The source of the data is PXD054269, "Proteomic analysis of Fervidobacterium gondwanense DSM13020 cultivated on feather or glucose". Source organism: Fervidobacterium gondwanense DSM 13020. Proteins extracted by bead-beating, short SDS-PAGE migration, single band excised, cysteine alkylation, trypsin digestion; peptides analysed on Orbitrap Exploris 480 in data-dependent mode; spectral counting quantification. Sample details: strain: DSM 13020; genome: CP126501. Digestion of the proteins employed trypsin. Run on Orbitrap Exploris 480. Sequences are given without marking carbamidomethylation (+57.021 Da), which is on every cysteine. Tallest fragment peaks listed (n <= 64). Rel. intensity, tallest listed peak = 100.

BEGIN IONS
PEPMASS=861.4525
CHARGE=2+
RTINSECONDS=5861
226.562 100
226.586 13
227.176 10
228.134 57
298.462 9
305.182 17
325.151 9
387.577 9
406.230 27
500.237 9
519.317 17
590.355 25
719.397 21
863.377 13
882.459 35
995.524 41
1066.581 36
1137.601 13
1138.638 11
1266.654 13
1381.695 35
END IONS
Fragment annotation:
m/z 305.182: y3 +TGK
m/z 406.230: y4 +T
m/z 519.317: y5 +L
m/z 590.355: y6 +A
m/z 719.397: y7 +E
m/z 882.459: y8 +Y
m/z 995.524: y9 +L
m/z 1066.581: y10 +A
m/z 1137.601: y11 +A
m/z 1266.654: y12 +E
m/z 1381.695: y13 +D
m/z 228.134: b3 +GGI
m/z 227.176: internal II
Hits:
1) GGIIDEAALYEALTTGK | 99%
Formula: C76H124N18O27
Monoisotopic mass: 1720.8883 Da
Precursor error: +1.2 ppm
Matched intensity: 67%
Bond coverage: 12 of 16
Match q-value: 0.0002
Protein match: D-3-phosphoglycerate dehydrogenase (SAMN02745226_00813, A0A1M7SE84)
Protein positions: 228-244
Taxon: Fervidobacterium gondwanense
Order taken from the database: G1-I3, T15-K17